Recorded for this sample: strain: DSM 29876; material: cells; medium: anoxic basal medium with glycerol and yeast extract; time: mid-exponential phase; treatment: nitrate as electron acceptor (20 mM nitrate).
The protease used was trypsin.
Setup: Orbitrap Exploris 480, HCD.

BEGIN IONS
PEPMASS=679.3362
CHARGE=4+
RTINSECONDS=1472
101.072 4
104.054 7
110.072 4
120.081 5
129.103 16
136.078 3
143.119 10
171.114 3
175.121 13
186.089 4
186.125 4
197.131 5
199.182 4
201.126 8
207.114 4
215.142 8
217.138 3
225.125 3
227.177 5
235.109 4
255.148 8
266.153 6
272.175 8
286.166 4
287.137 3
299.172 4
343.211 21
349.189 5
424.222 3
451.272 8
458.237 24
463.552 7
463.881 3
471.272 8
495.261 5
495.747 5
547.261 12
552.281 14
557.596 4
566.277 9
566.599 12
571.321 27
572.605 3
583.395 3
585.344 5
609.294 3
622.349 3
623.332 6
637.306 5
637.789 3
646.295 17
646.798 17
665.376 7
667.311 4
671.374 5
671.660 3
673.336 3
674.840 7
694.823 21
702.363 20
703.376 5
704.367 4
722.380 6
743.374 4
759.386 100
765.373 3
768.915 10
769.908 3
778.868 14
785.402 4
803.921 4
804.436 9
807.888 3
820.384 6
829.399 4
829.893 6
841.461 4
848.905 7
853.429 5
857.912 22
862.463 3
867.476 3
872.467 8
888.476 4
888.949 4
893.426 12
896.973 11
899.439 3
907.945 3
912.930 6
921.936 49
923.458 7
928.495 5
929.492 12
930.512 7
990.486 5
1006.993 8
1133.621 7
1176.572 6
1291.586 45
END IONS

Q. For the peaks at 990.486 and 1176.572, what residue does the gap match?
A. The spacing comes out at 186.086. That corresponds to tryptophan (W), residue mass 186.079.

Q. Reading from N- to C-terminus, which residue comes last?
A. Arginine (R)

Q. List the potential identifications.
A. TRIHDTEHWDPPATGAGIGMIDAPR [99%]

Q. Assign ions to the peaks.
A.
| m/z | ion |
|---|---|
| 104.054 | imm(M) |
| 110.072 | imm(H) |
| 143.119 | GI-CO internal |
| 171.114 | GI internal |
| 175.121 | y1 |
| 186.089 | GAG internal |
| 186.125 | b3 2+ |
| 255.148 | y2-NH3 |
| 266.153 | PPA internal |
| 272.175 | y2 |
| 286.166 | y5 2+ |
| 287.137 | TGAG internal |
| 299.172 | GAGI internal |
| 343.211 | y3 |
| 424.222 | PPATG internal |
| 458.237 | y4 |
| 463.552 | b11 3+ |
| 495.261 | PPATGA internal |
| 495.747 | b8 2+ |
| 571.321 | y5 |
| 623.332 | b5 |
| 637.789 | b10-NH3 2+ |
| 646.295 | b10 2+ |
| 646.798 | b10 2+ iso1 |
| 671.660 | b19 3+ |
| 674.840 | p-H2O 4+ |
| 694.823 | b11 2+ |
| 702.363 | y6 |
| 703.376 | y15-H2O 2+ |
| 759.386 | y7 |
| 778.868 | b13 2+ |
| 820.384 | b14-H2O 2+ |
| 829.399 | b14 2+ |
| 848.905 | b15-H2O 2+ |
| 853.429 | b7 |
| 857.912 | b15 2+ |
| 872.467 | y8 |
| 893.426 | b16 2+ |
| 912.930 | b17-H2O 2+ |
| 921.936 | b17 2+ |
| 929.492 | y9 |
| 990.486 | b8 |
| 1006.993 | b19 2+ |
| 1176.572 | b9 |
| 1291.586 | b10 |

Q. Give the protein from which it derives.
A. Ferredoxin hydrogenase (DEACI_0833, A0A8S0WWC6), residues 407 to 431.